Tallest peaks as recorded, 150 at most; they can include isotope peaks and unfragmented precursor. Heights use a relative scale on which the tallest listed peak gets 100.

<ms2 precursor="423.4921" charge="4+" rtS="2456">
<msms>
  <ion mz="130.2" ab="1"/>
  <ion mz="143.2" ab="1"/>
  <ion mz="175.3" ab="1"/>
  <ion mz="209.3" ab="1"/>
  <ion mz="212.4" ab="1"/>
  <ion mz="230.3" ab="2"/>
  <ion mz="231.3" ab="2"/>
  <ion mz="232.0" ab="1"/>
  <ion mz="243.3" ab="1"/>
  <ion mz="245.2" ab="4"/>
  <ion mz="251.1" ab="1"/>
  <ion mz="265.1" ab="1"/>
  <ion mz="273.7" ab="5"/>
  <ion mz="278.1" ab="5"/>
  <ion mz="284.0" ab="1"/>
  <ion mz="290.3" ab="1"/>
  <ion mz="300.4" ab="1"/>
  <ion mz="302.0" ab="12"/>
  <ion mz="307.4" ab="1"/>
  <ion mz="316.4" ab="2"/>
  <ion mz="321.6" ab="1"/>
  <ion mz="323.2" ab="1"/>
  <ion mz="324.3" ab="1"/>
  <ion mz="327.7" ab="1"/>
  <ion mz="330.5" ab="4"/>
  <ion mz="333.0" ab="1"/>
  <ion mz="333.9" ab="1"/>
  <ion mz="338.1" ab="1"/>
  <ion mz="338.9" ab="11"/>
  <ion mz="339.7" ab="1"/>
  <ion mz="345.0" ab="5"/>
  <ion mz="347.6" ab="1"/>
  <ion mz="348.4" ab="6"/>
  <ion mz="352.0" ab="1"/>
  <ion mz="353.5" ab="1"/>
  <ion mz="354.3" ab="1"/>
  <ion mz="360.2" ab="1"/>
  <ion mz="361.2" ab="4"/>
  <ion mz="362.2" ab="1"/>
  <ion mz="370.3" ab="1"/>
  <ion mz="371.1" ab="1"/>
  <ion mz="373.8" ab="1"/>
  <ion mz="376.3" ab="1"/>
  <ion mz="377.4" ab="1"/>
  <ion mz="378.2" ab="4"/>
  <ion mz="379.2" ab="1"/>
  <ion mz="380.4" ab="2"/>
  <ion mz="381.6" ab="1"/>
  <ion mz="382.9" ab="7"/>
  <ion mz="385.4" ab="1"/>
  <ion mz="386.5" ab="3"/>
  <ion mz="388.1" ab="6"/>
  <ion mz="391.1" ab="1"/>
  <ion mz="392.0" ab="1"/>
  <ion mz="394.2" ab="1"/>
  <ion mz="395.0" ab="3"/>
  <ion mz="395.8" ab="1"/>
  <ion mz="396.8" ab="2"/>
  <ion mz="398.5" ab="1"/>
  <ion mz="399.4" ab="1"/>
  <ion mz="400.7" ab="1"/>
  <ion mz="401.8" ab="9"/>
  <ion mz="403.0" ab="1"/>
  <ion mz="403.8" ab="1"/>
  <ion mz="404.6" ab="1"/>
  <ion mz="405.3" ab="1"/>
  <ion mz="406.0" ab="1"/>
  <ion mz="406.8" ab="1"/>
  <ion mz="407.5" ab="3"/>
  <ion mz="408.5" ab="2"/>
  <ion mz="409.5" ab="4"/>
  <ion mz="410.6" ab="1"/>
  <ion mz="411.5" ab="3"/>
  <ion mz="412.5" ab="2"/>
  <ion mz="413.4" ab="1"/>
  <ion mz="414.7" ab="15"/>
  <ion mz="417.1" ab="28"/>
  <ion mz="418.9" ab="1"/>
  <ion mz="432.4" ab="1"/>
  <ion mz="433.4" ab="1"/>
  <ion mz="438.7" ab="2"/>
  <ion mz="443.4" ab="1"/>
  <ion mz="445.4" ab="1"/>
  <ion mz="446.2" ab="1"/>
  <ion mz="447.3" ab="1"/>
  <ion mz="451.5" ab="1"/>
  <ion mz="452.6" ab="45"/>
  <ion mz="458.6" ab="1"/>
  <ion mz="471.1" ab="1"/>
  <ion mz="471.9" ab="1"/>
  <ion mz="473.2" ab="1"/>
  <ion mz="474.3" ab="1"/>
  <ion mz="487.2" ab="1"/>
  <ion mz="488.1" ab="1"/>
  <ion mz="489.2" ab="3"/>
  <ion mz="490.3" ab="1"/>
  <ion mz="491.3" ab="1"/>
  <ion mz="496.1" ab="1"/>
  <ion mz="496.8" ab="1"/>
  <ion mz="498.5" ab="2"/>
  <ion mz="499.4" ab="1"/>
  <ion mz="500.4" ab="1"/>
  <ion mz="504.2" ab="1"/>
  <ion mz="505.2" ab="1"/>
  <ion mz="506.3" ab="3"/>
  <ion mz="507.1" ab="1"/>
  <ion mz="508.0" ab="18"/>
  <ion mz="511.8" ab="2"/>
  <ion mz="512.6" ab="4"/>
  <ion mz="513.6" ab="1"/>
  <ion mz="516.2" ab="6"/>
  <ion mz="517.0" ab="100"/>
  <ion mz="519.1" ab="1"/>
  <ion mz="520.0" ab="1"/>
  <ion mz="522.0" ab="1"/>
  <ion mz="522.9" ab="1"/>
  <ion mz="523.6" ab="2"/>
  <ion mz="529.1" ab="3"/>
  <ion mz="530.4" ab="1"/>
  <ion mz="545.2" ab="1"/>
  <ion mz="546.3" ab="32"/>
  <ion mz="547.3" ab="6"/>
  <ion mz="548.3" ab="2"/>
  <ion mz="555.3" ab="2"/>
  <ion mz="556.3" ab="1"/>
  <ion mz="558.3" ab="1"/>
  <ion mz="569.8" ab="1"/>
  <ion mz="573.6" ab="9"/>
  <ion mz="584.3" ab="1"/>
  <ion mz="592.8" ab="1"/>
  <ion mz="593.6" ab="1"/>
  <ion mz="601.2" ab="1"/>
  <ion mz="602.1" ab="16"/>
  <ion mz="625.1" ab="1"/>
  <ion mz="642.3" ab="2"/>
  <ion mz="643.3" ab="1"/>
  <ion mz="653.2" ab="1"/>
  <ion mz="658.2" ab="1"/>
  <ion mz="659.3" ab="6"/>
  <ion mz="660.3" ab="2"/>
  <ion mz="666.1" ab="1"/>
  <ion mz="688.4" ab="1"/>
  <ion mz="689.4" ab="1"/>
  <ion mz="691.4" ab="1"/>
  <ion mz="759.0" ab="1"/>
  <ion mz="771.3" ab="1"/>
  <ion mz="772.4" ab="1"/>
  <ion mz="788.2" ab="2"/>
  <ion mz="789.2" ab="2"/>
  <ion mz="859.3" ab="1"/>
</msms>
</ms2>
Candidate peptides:
1. [+229.1629]-MQGLEAHK[+229.1629]YR | confident, 99%
Mods: a TMT 6/10/11-plex tag on the N-terminus and a TMT 6/10/11-plex tag on K8
Calculated monoisotopic mass: 1689.9390 Da
Mass error: +0.1 ppm
Matched intensity: 61%
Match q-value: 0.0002
Protein: Tricarboxylate transport protein, mitochondrial (SLC25A1, P53007)
Species: Homo sapiens
Precursor neutral mass: 1689.939 Da
Fragment annotation: 302.0 y5^3, 348.4 y3^2, 361.2 b1, 362.2 b1+i, 395.0 b5^2, 401.8 y8^3, 417.1 y4^2, 452.6 y5^2, 489.2 b2, 490.3 b2+i, 508.0 y6-18^2, 517.0 y6^2, 546.3 b3, 547.3 b3+i, 573.6 y7^2, 602.1 y8^2, 659.3 b4, 660.3 b4+i, 788.2 b5

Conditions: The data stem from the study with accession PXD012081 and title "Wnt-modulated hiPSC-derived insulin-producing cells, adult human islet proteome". The sample derives from Homo sapiens. Sample conditions: run type: fraction series; material: hiPSC-derived pancreatic endocrine cells and adult pancreatic islets (mixed in TMT pool); extract: basic pH reversed-phase peptide fraction. Digestion of the proteins employed trypsin. Instrument = Orbitrap Fusion; fragmentation = CID. Fragment tolerance: 0.5 m/z.